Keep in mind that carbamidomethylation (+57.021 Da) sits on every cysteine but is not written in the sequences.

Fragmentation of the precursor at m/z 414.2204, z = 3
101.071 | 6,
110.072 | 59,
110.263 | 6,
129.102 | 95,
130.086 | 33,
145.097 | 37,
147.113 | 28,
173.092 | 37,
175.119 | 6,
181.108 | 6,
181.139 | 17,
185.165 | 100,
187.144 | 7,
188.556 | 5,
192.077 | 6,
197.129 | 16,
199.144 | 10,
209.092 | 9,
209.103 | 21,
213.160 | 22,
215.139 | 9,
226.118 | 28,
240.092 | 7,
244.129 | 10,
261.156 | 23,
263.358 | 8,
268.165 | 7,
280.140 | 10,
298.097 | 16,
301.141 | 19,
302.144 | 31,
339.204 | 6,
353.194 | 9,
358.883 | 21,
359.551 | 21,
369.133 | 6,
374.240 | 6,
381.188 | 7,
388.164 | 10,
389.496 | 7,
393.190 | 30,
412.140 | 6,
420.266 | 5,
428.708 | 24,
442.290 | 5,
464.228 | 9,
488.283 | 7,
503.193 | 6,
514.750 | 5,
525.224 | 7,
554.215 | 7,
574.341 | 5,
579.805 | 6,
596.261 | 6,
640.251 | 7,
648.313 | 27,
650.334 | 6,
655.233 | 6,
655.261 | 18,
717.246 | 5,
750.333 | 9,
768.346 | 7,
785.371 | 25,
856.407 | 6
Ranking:
* VLTAAHCNLNK, 99%
Mods: only the fixed ones
Calculated mass: 1239.6394 Da
Mass error: -0.0 ppm
Intensity explained: 69%
From protein: Granzyme A (GZMA, P12544)
Residues: 64-74
Neutral mass: 1239.639 Da
Order not fixed by the main ion series: V1-L2
Matched peaks: 110.072 (imm. H), 129.102 (y1-H2O), 130.086 (y1-NH3), 145.097 (int TA-CO), 147.113 (y1), 173.092 (int TA), 181.108 (int AH-CO), 185.165 (a2), 187.144 (int LT-CO), 197.129 (int LT-H2O), 209.103 (int AH), 213.160 (b2), 215.139 (int LT), 244.129 (y2-NH3), 261.156 (y2), 280.140 (int AAH), 298.097 (int HC), 369.133 (int AHC), 374.240 (y3), 381.188 (int TAAH), 388.164 (int CNL), 393.190 (y6++), 412.140 (int HCN), 428.708 (y7++), 464.228 (y8++), 488.283 (y4), 514.750 (y9++), 525.224 (int HCNL), 648.313 (y5), 768.346 (y6-NH3), 785.371 (y6), 856.407 (y7)

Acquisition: Sample origin: Homo sapiens. Sample details: material: T lymphocyte nuclei; extract: TiO2 phosphopeptide enrichment; silac mix: resting vs IL-2 stimulated 5 min. The spectra were recorded with HCD fragmentation.